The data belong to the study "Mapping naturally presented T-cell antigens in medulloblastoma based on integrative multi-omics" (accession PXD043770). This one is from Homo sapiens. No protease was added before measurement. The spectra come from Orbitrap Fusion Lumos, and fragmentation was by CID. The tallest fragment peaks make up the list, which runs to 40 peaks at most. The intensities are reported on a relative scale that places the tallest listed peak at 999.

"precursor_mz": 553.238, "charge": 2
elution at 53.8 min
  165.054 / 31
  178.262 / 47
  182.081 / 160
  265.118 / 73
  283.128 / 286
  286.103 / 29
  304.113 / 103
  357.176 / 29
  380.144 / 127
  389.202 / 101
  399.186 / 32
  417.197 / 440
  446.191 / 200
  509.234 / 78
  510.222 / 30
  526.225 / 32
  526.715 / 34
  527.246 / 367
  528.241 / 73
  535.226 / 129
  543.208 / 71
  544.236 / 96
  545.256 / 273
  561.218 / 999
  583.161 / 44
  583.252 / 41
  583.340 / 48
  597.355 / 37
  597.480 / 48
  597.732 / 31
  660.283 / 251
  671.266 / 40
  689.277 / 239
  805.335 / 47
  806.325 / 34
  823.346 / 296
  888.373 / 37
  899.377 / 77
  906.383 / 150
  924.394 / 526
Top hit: STDLQDYTY [very strong, 99%]
Modified residues: none | Molecular formula: C48H68N10O20 | Calculated mass: 1104.4611 Da | Matched intensity: 87% | Backbone bonds with an ion: 6 of 8 | Observed mass: 1104.461 Da
Peak labels:
y1+	182.081
y2+	283.128
y3+	446.191
y4+	561.218
y5+	689.277
b3+	304.113
b4+	417.197
b5+	545.256
b6+	660.283
b7+	823.346
b8+	924.394
y2-H2O+	265.118
y4-H2O+	543.208
y5-H2O+	671.266
y7-H2O+	899.377
b3-H2O+	286.103
b4-H2O+	399.186
b5-H2O+	527.246
b7-H2O+	805.335
b7-NH3+	806.325
b8-H2O+	906.383
a4+	389.202
precursor-H2O++	544.236
internal-DLQ	357.176
internal-DYT	380.144